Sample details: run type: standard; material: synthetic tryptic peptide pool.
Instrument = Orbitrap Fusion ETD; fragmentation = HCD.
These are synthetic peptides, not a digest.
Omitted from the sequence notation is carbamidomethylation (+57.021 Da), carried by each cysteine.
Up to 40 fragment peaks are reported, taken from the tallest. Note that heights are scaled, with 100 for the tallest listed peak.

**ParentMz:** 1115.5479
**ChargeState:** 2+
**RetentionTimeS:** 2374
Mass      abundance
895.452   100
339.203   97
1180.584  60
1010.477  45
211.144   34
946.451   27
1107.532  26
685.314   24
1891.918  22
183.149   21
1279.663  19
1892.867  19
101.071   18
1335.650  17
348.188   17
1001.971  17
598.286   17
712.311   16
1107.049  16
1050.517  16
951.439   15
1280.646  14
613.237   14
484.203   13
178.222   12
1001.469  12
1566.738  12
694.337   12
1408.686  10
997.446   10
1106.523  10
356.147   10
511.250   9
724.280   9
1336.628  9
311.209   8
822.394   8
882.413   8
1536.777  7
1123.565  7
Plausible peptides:
1) PLQPEEQEVGIDPLSSYSNK (0.99)
Modified residues: none; Precursor error: +0.5 ppm; Matched intensity: 89%; Cleavages seen: 13 of 19; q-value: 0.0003; Measured neutral mass: 2229.081 Da; Termini: one end was not made by the enzyme; Stretches of unproven order: P1-L2, P4-E6, P13-L14, S18-K20
Assigned peaks: 101.071 = Imm-Q, 183.149 = a2, 211.144 = b2, 311.209 = a3, 339.203 = b3, 348.188 = y3, 356.147 = internal-PEE, 484.203 = internal-QPEE, 511.250 = y4, 598.286 = y5, 613.237 = internal-PEEQE, 685.314 = y6, 694.337 = b6, 712.311 = internal-PEEQEV, 822.394 = b7, 895.452 = y8, 946.451 = y17²⁺, 951.439 = b8, 1001.469 = y18-H2O²⁺, 1001.971 = y18-NH3²⁺, 1010.477 = y9, 1050.517 = b9, 1107.049 = parent-NH3²⁺, 1107.532 = b10, 1123.565 = y10, 1180.584 = y11, 1279.663 = y12, 1280.646 = y12 M+1, 1335.650 = b12, 1408.686 = y13, 1536.777 = y14, 1891.918 = y17